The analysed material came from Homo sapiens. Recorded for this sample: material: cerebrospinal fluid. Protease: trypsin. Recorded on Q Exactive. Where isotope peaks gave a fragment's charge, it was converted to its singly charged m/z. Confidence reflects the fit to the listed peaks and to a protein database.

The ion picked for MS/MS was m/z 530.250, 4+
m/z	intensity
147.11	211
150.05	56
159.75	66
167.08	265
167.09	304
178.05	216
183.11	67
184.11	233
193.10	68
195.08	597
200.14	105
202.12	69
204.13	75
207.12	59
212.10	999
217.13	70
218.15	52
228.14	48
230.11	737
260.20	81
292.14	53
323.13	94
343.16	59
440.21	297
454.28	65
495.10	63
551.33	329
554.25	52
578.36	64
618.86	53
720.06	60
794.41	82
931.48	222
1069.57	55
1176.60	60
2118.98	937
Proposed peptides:
1. TQPNLDNC(cam)PFHDQPH(cam)LK - 40%
Observed mass: 2116.971 Da
Peak identities:
147.11	211	y1
150.05	56	?
159.75	66	?
167.08	265	?
167.09	304	?
178.05	216	?
183.11	67	?
184.11	233	?
193.10	68	?
195.08	597	?
200.14	105	?
202.12	69	a2
204.13	75	?
207.12	59	?
212.10	999	b2-H2O
217.13	70	?
218.15	52	?
228.14	48	?
230.11	737	b2
260.20	81	y2
292.14	53	?
323.13	94	?
343.16	59	internal NLD
440.21	297	internal PNLD
454.28	65	y3
495.10	63	?
551.33	329	y4
554.25	52	?
578.36	64	?
618.86	53	?
720.06	60	?
794.41	82	y6
931.48	222	y7
1069.57	55	?
1176.60	60	?
2118.98	937	?